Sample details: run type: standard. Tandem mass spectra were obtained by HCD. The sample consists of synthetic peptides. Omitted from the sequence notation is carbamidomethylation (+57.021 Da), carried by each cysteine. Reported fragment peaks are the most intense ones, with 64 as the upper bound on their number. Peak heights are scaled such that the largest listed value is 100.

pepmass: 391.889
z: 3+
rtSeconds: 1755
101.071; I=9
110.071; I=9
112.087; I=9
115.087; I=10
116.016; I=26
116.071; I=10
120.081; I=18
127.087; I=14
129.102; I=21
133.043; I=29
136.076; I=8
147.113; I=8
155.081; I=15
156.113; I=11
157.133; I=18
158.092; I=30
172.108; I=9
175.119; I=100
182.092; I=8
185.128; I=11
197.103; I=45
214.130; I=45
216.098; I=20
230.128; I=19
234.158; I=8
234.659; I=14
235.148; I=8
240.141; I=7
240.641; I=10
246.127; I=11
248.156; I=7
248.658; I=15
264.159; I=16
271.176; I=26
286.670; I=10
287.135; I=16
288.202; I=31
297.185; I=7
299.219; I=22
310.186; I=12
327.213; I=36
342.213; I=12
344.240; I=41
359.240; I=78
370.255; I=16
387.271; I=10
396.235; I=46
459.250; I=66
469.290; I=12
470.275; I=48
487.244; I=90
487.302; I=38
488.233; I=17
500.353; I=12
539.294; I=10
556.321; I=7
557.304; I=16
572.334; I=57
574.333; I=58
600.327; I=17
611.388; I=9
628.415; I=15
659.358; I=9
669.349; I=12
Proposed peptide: GRLCLSQALR
Assignment confidence: 99%
Modified residues: only the fixed ones; Theoretical neutral mass: 1172.6448 Da; Matched intensity: 67%; Cleavages seen: 8 of 9; Residues whose order the peaks leave open: G1-R2
Peak identities: immonium Q at 101.071 | immonium R-NH3 at 112.087 | immonium C(cam) at 133.043 | int. AL-CO at 157.133 | y(1)-NH3 at 158.092 | y(1) at 175.119 | int. AL at 185.128 | b(2)-NH3 at 197.103 | b(2) at 214.130 | int. SQ at 216.098 | y(2)-NH3 at 271.176 | int. SQA at 287.135 | y(2) at 288.202 | a(3) at 299.219 | b(3)-NH3 at 310.186 | b(3) at 327.213 | y(3)-NH3 at 342.213 | y(3) at 359.240 | a(4) at 459.250 | y(4)-H2O at 469.290 | y(4)-NH3 at 470.275 | b(4) at 487.244 | y(4) at 487.302 | y(5)-H2O at 556.321 | y(5)-NH3 at 557.304 | a(5) at 572.334 | y(5) at 574.333 | b(5) at 600.327 | b(6)-H2O at 669.349